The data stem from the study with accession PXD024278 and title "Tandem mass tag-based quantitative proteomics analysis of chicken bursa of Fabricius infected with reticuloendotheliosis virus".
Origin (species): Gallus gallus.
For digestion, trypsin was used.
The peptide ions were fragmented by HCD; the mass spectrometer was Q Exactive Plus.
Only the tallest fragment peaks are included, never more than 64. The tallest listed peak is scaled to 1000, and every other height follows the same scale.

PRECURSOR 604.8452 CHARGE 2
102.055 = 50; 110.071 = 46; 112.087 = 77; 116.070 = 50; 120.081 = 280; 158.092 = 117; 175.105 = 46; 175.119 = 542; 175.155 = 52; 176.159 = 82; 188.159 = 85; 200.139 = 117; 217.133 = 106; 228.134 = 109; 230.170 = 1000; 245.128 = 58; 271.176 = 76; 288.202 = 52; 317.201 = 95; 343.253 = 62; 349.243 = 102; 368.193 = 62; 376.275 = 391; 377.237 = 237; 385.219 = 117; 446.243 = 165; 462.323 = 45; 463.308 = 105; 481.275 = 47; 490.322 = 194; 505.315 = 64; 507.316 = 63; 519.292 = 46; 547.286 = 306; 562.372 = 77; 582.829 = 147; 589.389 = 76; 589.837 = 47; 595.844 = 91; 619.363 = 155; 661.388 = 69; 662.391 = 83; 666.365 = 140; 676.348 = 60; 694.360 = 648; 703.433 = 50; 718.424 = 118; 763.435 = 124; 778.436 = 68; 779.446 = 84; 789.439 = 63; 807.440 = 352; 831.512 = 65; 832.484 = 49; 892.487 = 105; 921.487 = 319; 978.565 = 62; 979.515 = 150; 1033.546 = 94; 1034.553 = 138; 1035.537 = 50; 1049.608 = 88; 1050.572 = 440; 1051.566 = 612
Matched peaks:
175.119  y1
288.202  y2
662.391  y5
763.435  y6
892.487  y7
317.201  b1
446.243  b2
547.286  b3
694.360  b4
807.440  b5
921.487  b6
158.092  y1-NH3
271.176  y2-NH3
385.219  y3-NH3
676.348  b4-H2O
789.439  b5-H2O
519.292  a3
666.365  a4
779.446  a5
595.844  prec-H2O(2+)
102.055  immonium E
112.087  immonium R-NH3
120.081  immonium F
230.170  whole tag
Peptide: (tmt)-SETFINLR - 99%
PTMs: a TMT 6/10/11-plex tag on the N-terminus
Calculated monoisotopic mass: 1207.6764 Da
Mass error: -0.4 ppm
Intensity explained: 52%
Observed mass: 1207.676 Da
Order taken from the database: none